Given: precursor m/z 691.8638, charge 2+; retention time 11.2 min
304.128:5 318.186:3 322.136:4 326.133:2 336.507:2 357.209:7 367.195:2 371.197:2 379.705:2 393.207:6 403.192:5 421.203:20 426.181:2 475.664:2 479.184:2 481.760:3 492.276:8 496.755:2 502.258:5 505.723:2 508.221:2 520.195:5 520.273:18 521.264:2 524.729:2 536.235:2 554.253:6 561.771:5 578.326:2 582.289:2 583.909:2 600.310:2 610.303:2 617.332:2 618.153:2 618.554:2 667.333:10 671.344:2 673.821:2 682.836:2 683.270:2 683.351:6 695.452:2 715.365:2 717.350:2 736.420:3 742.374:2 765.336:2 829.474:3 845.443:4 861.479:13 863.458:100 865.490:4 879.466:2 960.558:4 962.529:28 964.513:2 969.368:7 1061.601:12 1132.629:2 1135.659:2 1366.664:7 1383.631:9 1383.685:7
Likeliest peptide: YSAVVPVIQ[Deamidated]YN[Deamidated]K 90%
Modified residues: deamidation on Q9 and deamidation on N11
Molecular formula: C65H99N13O20
Matched intensity: 61%
Fragment ions: {"y4": 554.253, "y5": 667.333, "y7": 863.458, "y8": 962.529, "y8²⁺": 481.760, "y9": 1061.601, "y10": 1132.629, "b3": 322.136, "b4": 421.203, "b5": 520.273, "b6": 617.332, "b8": 829.474, "y4-H2O": 536.235, "b3-H2O": 304.128, "b4-H2O": 403.192, "b5-H2O": 502.258, "p-NH3²⁺": 683.351, "PVIQ[Deamidated]YN[Deamidated] internal": 717.350}

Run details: Peptides were produced with trypsin as the protease. The mass spectrometer used was timsTOF Pro, with CID as the fragmentation method.